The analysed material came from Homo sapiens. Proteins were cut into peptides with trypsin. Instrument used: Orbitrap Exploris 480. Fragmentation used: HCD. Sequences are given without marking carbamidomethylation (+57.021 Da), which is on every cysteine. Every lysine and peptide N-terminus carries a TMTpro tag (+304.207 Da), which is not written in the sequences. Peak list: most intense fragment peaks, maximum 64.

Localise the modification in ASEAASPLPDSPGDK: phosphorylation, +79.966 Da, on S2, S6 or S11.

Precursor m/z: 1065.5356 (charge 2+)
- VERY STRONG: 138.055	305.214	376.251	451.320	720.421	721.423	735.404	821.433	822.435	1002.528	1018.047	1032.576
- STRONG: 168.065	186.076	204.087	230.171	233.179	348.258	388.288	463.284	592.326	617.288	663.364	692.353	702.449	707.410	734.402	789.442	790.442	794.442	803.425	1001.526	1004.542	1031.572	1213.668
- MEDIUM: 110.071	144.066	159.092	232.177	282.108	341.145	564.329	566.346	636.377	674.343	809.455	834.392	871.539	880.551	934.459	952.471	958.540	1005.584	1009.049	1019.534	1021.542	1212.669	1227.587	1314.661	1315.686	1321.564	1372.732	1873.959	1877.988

The modification lies on S11, hence ASEAASPLPDS[Phospho]PGDK. ion(s): b6+ at 821.433 and b8+ at 1031.572 | fits: S11 | does not fit: S6. Ion evidence (b3+ at 592.326, b5+ at 734.402 and b6+ at 821.433) fits S11, not S2.

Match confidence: confident, 99%
Marked peaks: 451.32 [y1+] | 720.42 [y4+] | 305.21 [intact tag] | 376.25 [b1+] | 821.43 [b6+] | 734.40 [b5+] | 592.33 [b3+] | 663.36 [b4+] | 789.44 [y5-H3PO4+] | 1001.53 [y7-H3PO4+] | 803.43 [b6-H2O+] | 463.28 [b2+] | 1031.57 [b8+] | 348.26 [a1+] | 564.33 [a3+] | 834.39 [y13++] | 566.35 [y2+]